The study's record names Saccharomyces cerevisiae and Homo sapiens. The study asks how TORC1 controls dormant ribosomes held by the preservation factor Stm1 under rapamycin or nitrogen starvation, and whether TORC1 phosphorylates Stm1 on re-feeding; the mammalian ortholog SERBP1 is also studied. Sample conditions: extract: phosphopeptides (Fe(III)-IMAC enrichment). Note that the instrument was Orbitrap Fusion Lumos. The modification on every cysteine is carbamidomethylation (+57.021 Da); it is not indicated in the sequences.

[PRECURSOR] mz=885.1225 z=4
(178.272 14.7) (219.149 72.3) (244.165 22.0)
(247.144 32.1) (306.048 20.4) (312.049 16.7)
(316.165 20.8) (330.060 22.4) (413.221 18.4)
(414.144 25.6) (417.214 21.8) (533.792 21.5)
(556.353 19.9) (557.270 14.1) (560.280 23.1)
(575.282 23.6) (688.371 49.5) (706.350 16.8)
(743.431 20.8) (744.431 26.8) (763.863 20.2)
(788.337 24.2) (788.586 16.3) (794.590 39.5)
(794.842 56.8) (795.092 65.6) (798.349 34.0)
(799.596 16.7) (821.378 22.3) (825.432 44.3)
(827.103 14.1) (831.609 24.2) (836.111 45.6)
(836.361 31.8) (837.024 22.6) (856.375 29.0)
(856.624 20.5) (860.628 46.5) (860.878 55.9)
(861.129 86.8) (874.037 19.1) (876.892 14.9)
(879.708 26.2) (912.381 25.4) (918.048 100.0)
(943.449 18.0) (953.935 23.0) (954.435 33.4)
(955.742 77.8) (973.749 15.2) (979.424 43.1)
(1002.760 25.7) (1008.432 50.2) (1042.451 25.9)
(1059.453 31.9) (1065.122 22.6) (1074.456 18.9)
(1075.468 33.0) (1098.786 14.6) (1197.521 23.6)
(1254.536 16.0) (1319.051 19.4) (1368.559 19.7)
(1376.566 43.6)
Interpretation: VFS(ph)TSAIDEDNENEHQDDTEDQIHKEQQR
Est. probability: 0.80
Also possible: VFSTS(ph)AIDEDNENEHQDDTEDQIHKEQQR 0.10; VFST(ph)SAIDEDNENEHQDDTEDQIHKEQQR 0.05
Too few site-determining ions to place the modification firmly.
Peak annotations under the best match:
- y4, 560.28
- y5, 688.37
- y6, 825.43
- y6^2+, 413.22
- y8^2+, 533.79
- y11^2+, 706.35
- y12^2+, 763.86
- y13^2+, 821.38
- y15^2+, 953.94
- y17^2+, 1075.47
- y19^3+, 798.35
- y20^2+, 1254.54
- y21^2+, 1319.05
- y21^3+, 879.71
- y22^2+, 1376.57
- y22^3+, 918.05
- y23^3+, 955.74
- y24^3+, 979.42
- y25^3+, 1008.43
- b2, 247.14
- b3, 414.14
- y14-NH3^2+, 876.89
- b3-H3PO4, 316.17
- b4-H3PO4, 417.21
- b6-H3PO4, 575.28
- a2, 219.15
- precursor-H3PO4^4+, 860.63
- precursor-H3PO4^4+ M+1, 860.88
- precursor-H3PO4^4+ M+2, 861.13
- y15^2+ M+1, 954.44